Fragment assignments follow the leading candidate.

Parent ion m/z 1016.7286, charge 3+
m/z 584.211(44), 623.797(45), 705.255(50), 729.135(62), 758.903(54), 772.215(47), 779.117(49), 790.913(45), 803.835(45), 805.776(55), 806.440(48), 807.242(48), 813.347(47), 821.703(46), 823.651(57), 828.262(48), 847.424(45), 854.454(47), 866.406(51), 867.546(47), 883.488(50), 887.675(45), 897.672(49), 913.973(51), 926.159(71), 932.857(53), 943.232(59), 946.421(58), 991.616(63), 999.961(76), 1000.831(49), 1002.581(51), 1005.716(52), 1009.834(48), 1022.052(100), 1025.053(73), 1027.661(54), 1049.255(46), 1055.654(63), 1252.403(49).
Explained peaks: none made
First choice: unassigned

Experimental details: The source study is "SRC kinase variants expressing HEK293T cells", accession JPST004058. The analysed material came from Homo sapiens. Sample details: strain: HEK293T; material: cell lysate; extract: TiO2 phosphopeptide enrichment. The protein sample was treated with trypsin for digestion.